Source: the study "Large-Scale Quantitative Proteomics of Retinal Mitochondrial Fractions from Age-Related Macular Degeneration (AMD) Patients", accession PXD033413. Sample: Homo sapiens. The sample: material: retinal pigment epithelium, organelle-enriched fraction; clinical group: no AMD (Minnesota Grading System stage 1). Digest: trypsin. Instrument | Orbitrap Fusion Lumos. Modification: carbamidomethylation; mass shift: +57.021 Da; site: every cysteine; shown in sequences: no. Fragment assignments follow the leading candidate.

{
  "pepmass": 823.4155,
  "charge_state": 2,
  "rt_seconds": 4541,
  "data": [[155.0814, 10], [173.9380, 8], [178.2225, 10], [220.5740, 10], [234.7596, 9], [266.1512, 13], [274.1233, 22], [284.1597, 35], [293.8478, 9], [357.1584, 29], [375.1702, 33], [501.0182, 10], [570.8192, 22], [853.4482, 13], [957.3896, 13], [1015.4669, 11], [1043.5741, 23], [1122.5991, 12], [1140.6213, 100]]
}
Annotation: 1043.5741 y10 | 1140.6213 y11 +P | 570.8192 y11^2 | 274.1233 b2 +LC | 375.1702 b3 +T | 1122.5991 y11-18 | 357.1584 b3-18
Call: LCTMPPVGTDLNTVK [fairly confident, 90%]
PTMs: only the fixed ones
Elemental formula: C70H120N18O23S2
Precursor mass error: -3.1 ppm
Share of listed intensity explained: 62%
Cleavages seen: 4 of 14
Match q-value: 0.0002
Residues whose order the peaks leave open: L1-C2, P6-K15